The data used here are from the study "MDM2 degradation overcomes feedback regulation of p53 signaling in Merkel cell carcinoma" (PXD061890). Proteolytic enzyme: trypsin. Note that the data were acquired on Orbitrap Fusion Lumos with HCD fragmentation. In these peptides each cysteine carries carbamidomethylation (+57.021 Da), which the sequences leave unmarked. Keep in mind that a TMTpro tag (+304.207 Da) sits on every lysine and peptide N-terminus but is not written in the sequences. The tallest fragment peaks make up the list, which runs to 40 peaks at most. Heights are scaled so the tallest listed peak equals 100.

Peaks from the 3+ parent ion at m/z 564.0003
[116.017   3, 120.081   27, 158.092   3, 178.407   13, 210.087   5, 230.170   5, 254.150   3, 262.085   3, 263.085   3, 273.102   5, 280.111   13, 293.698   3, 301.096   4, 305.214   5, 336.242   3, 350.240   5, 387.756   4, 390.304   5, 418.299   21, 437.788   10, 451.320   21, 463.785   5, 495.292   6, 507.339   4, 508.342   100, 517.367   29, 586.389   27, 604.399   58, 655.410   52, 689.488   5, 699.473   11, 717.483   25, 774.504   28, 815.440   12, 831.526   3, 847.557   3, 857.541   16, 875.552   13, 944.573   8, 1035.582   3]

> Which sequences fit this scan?
LVSLGTCFGK (prob. 99%)

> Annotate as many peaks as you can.
120.081: F immonium, 262.085: TC internal, 305.214: whole tag, 390.304: a1, 418.299: b1, 451.320: y1, 508.342: y2, 517.367: b2, 586.389: b3-H2O, 604.399: b3, 655.410: y3, 689.488: a4, 699.473: b4-H2O, 717.483: b4, 774.504: b5, 815.440: y4, 847.557: a6, 857.541: b6-H2O, 875.552: b6, 1035.582: b7